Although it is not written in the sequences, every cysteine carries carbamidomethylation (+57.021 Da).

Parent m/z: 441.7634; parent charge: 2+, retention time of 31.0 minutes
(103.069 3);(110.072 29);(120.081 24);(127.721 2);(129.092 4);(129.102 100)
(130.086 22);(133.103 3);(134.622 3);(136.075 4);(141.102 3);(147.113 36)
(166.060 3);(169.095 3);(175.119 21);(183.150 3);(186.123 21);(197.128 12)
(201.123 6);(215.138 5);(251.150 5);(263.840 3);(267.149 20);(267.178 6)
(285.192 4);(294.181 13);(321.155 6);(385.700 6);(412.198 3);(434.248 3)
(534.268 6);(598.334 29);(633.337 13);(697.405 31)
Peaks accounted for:
m/z 697.405: y5
m/z 598.334: y4
m/z 120.081: imm(F)
m/z 175.119: y1
m/z 186.123: b2
m/z 321.155: y2-NH3
m/z 267.178: b3-H2O
m/z 136.075: imm(Y)
m/z 285.192: b3
m/z 169.095: b2-NH3
Top candidate: GKVFIYR
Probability correct: 80%
Not ruled out: anything else [20%]

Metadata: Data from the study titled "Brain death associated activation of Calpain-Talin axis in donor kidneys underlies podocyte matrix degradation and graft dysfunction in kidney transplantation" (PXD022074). Species sampled: Homo sapiens. Experimental condition: run type: fraction series; material: kidney cortex biopsy, pooled; fraction: gel slice 05. The protease used was trypsin. Data were collected on Q Exactive HF.